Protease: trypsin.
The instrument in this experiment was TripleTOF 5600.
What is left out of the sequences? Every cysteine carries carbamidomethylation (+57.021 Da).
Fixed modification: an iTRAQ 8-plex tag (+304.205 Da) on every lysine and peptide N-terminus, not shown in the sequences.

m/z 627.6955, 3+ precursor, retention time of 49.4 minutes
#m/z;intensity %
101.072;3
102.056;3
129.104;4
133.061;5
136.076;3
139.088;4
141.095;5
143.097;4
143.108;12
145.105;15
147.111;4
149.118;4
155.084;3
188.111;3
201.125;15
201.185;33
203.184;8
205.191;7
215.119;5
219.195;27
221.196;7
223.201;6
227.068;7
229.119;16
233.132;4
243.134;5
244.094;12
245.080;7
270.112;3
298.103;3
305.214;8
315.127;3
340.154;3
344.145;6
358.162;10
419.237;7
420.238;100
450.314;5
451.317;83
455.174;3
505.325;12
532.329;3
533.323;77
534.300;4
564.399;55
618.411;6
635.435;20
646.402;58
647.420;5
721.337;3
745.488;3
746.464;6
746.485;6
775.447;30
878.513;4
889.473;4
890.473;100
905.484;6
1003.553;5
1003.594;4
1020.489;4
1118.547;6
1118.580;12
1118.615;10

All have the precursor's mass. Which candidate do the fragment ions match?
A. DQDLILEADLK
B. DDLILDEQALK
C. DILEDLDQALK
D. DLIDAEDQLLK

(C)
Matching the b and y ions to the spectrum gives 3 for A, 5 for B, 11 for C and 5 for D.

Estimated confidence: confident, 99%
Fragment assignments: 451.32 (y1) | 564.40 (y2) | 635.44 (y3) | 878.51 (y5) | 420.24 (b1) | 533.32 (b2) | 646.40 (b3) | 775.45 (b4) | 890.47 (b5) | 1003.55 (b6) | 1118.58 (b7) | 746.46 (y4-NH3) | 505.33 (a2) | 618.41 (a3) | 229.12 (internal DL) | 243.13 (internal LE) | 244.09 (internal DQ) | 315.13 (internal DQA) | 344.15 (internal DLD) | 305.21 (tag ion)